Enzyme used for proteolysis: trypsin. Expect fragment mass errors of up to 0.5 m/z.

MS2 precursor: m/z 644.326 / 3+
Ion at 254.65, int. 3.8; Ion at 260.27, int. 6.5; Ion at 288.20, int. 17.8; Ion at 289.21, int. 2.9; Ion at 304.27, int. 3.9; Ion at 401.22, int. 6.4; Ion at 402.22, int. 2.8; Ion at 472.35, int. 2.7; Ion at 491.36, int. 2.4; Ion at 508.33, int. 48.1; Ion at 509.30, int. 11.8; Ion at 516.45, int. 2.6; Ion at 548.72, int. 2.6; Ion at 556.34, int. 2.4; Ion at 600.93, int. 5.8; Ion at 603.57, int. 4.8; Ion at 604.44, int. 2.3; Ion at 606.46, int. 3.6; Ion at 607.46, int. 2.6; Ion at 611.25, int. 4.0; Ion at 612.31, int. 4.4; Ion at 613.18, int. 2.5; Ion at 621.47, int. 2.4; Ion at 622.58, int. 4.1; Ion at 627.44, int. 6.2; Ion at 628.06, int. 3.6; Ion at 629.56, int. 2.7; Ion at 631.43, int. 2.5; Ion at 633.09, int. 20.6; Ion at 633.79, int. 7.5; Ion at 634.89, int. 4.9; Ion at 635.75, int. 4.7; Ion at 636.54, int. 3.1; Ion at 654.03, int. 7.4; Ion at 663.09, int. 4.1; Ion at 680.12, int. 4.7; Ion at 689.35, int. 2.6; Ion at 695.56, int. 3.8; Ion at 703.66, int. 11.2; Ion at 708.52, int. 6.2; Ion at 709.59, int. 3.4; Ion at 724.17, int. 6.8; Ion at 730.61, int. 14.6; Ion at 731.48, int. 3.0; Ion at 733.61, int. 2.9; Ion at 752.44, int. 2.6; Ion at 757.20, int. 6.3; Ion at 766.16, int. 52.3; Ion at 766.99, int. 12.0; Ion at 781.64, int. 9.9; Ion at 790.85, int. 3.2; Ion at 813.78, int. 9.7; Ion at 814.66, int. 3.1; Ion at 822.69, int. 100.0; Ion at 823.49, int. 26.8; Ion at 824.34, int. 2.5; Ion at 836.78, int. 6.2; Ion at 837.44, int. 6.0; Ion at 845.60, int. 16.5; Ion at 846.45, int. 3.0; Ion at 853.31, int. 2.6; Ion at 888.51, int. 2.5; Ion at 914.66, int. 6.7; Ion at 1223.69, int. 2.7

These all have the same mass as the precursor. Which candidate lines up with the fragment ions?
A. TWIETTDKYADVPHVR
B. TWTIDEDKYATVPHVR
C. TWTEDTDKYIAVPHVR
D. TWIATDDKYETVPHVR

Best fit: D
Count of matched b and y ions: 10 for A, 10 for B, 9 for C and 17 for D.

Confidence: very strong, 99%
Peak annotations: 822.69 (y14++); 766.16 (y13++); 508.33 (y4+); 288.20 (b2+); 730.61 (y12++); 509.30 (y4+ 13C); 703.66 (b12-H2O++); 813.78 (y14-H2O++ or y14-NH3++); 401.22 (b3+); 708.52 (y6+); 837.44 (y7+); 612.31 (b10++); 622.58 (y10++); 254.65 (y4++); 709.59 (y6+ 13C); 1223.69 (b10+); 472.35 (b4+)